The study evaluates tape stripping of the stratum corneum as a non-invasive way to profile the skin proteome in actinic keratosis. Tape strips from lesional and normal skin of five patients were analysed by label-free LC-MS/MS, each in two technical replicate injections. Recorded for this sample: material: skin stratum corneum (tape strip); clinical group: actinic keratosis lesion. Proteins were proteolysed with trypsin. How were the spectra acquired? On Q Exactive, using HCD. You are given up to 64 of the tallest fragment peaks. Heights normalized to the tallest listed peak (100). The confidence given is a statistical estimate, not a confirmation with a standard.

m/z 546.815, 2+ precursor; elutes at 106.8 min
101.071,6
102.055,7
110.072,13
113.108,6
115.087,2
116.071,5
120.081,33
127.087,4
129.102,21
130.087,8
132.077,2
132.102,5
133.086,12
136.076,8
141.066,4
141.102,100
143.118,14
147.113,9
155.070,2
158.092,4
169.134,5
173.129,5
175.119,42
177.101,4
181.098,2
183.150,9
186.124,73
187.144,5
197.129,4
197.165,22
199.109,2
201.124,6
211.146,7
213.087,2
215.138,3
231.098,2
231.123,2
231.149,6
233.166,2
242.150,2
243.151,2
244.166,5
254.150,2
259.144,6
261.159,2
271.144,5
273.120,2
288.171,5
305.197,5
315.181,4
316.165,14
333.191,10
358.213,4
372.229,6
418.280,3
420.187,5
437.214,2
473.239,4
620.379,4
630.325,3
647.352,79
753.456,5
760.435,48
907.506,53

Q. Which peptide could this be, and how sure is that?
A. [Carbamidomethyl]-KFLPLFDR (85%)

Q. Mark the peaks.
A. 647.35 -> y5 | 186.12 -> b1 | 907.51 -> y7 | 760.44 -> y6 | 175.12 -> y1 | 120.08 -> imm. F | 316.17 -> b2-NH3 | 333.19 -> b2 | 183.15 -> int(LP-CO) | 211.15 -> int(LP) | 305.20 -> a2 | 420.19 -> y3-NH3 | 315.18 -> b2-H2O | 473.24 -> int(PLFD) | 358.21 -> int(FLP) | 158.09 -> y1-NH3 | 418.28 -> a3 | 630.33 -> y5-NH3 | 233.17 -> int(FL-CO) | 273.12 -> y2-NH3 | 261.16 -> int(FL) | 437.21 -> y3

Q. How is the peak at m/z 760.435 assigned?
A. mz=760.435; ion=y6; description=the last 6 residues (LPLFDR), charge 1+